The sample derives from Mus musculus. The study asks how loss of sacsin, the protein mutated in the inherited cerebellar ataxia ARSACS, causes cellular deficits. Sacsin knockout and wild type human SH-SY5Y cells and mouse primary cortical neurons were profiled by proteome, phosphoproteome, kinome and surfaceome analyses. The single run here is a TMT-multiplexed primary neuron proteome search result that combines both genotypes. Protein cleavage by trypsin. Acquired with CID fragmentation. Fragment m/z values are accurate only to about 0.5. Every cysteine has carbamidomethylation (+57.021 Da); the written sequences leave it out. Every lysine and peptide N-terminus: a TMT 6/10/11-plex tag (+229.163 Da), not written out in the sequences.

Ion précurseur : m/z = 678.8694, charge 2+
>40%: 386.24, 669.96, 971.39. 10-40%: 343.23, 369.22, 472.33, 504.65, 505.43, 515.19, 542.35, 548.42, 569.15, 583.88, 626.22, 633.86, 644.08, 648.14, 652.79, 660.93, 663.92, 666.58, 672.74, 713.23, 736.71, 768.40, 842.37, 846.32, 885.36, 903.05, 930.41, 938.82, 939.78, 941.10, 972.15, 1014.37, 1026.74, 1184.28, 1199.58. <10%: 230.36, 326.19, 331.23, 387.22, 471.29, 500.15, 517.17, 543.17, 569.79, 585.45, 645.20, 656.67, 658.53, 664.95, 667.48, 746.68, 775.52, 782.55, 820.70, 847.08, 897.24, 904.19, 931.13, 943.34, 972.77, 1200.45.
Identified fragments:
y(4)+: 386.24
y(5)+: 515.19
y(6)+: 644.08
y(8)+: 885.36
y(9)+: 1014.37
b(1)+: 343.23
b(2)+: 472.33
b(3)+: 585.45
b(4)+: 713.23
b(5)+: 842.37
b(6)+: 971.39
y(6)-H2O+: 626.22
parent-H2O++: 669.96
y(4)+ M+1: 387.22
y(6)+ M+1: 645.20
Likeliest peptide: LELQEEPGGR
How sure: near certain
Mods: only the fixed ones | Precursor mass error: -0.4 ppm | Matched intensity: 41% | Observed mass: 1355.724 Da | Order not shown by the fragments: P7-R10